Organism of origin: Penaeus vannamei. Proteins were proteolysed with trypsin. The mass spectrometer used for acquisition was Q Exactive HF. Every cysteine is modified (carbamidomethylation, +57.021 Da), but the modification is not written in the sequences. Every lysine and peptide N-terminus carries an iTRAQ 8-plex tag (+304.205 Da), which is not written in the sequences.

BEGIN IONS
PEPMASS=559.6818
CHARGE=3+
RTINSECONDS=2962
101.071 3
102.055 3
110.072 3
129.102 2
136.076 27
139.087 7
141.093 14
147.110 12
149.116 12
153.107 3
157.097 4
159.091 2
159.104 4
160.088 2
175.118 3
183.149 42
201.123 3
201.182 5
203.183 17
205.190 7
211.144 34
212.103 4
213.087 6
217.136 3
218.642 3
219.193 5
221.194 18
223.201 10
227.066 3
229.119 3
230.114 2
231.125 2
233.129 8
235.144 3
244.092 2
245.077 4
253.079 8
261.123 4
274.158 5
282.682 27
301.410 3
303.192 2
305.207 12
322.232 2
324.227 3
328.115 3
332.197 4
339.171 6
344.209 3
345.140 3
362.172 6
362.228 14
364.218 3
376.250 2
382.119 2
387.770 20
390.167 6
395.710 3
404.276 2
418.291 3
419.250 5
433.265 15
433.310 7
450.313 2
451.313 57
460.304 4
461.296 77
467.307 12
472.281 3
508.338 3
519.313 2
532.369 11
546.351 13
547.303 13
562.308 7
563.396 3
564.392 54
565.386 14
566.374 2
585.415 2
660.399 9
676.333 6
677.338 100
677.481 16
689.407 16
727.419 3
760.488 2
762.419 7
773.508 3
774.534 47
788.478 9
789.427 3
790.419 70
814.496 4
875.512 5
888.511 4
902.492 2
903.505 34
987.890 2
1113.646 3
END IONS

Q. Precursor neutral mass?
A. Computed: 1676.024 Da. Method: (m/z − 1.00728) × 3.

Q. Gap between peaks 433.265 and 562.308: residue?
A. The gap equals 129.043 and corresponds to glutamate (E), which has a residue mass of 129.043.

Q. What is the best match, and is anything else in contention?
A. QEDILPLLK, 0.99

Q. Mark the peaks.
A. 677.338 is b3, 790.419 is b4, 451.313 is y1, 564.392 is y2, 774.534 is y4, 903.505 is b5, 387.770 is y4^2, 677.481 is y3, 433.265 is b1, 762.419 is a4, 562.308 is b2, 875.512 is a5, 101.071 is imm(Q), 324.227 is int. ILP, 1113.646 is b7, 102.055 is imm(E)

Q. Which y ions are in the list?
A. y1, y2, y3 and y4.